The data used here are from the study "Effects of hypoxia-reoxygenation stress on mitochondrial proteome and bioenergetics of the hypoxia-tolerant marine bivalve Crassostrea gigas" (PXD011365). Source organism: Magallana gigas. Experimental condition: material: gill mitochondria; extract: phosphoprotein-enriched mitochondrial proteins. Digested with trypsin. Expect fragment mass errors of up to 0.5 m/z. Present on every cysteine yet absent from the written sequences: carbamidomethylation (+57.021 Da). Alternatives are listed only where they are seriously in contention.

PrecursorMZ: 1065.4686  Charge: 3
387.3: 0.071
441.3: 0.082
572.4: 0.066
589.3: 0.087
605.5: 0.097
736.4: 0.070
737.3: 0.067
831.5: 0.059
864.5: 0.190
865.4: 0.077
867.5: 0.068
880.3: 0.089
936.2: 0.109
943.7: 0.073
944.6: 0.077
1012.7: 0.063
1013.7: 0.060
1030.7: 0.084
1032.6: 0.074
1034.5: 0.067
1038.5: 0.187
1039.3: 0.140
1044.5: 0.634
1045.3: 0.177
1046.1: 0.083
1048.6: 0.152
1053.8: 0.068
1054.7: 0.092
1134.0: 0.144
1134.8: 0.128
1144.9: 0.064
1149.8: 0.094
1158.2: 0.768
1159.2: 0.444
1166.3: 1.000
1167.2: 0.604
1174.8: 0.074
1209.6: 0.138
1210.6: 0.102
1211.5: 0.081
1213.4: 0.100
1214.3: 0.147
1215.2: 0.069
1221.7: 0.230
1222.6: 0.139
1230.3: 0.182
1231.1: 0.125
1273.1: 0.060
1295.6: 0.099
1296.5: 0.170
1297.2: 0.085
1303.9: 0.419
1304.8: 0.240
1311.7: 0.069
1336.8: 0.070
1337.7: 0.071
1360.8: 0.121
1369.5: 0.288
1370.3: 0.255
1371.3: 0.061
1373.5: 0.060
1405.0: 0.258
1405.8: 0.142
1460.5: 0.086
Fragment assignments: 1209.6: y10, 605.5: y10^2+, 1166.3: y21^2+, 1230.3: y22^2+, 1303.9: y23^2+, 1369.5: y24^2+, 1405.0: y25^2+, 387.3: b3, 589.3: b5, 736.4: b6, 864.5: b7, 1048.6: b9, 1460.5: y26-18^2+, 1030.7: b9-18, 1337.7: a12, 865.4: b7 isotope, 1210.6: y10 isotope
Call: CPEAMFQPSFLGM(ox)ESSGIHETSYNSIMK
Probability correct: 75%
Not ruled out: CPEAM(ox)FQPSFLGMESSGIHETSYNSIMK (10%); other (15%)
Too few site-determining ions to place the modification firmly.